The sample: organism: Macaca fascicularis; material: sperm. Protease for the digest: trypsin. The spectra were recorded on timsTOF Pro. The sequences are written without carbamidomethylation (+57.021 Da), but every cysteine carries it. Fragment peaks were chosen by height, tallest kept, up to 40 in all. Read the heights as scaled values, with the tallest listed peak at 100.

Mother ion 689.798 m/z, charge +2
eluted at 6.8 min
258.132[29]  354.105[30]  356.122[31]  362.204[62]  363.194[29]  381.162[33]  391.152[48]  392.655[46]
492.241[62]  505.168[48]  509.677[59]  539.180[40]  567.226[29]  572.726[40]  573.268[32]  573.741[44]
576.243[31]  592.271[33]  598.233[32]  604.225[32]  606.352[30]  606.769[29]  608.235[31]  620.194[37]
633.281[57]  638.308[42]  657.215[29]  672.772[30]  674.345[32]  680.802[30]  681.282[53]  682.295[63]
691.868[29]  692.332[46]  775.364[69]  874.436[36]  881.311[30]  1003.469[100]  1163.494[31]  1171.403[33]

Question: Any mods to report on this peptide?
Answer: No, none to report.

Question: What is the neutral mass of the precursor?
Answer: M = (m/z − 1.00728) × 2 = 1377.581 Da.

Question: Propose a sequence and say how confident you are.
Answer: NTCEVHFENTK [secure]

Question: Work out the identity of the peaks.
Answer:
- 362.204: y3
- 505.168: b4
- 573.741: y9-NH3 2+
- 576.243: a5
- 604.225: b5
- 608.235: b10-NH3 2+
- 638.308: y5
- 680.802: prec-H2O 2+
- 681.282: prec-NH3 2+
- 775.364: y6
- 874.436: y7
- 1003.469: y8
- 1163.494: y9